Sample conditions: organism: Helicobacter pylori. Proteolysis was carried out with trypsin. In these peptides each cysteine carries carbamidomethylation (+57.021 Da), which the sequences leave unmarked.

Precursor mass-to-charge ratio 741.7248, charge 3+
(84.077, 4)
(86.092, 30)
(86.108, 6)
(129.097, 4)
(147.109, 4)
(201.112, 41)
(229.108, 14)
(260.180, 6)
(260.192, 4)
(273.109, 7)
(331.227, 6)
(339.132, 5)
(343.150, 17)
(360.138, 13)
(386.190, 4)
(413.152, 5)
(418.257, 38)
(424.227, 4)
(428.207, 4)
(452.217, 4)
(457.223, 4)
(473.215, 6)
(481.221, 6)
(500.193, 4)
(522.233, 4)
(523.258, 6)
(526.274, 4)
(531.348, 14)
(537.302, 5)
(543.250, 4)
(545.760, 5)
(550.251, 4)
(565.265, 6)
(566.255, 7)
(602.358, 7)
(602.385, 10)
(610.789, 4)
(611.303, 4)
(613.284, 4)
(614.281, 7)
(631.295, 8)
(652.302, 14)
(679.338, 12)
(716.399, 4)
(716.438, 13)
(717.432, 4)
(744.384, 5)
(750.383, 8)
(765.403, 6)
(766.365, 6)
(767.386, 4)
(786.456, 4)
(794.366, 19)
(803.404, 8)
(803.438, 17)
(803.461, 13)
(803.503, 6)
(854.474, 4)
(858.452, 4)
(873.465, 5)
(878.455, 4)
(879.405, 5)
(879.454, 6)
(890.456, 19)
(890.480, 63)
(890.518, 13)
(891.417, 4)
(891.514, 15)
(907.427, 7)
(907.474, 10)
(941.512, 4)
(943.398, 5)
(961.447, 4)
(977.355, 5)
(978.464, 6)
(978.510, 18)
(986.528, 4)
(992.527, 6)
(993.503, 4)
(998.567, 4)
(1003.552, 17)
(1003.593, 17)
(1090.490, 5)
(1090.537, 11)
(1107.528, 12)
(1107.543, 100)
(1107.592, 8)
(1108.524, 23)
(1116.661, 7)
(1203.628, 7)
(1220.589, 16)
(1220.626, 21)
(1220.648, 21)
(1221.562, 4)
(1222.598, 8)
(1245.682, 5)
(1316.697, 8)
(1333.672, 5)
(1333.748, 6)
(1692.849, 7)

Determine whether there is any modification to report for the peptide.
No modifications to list.

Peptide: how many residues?
21 residues.

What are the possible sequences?
DLNLSNHIAEILSSNAISALK (prob. 99%)

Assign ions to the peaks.
- y(2), 260.192
- y(5), 531.348
- y(6), 602.385
- y(7), 716.438
- y(8), 803.461
- y(9), 890.480
- y(10), 1003.593
- y(11), 1116.661
- y(12), 1245.682
- b(7), 794.366
- b(8), 907.474
- b(9), 978.510
- b(10), 1107.543
- b(11), 1220.626
- b(16), 1692.849
- y(9)-NH3, 873.465
- b(10)-NH3, 1090.537
- b(10)-NH3++, 545.760
- b(12)-NH3, 1316.697

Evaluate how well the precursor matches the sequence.
Referenced to the computed m/z of 741.7375, the error is -17.1 ppm.

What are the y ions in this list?
y2, y5, y6, y7, y8, y9, y10, y11 and y12.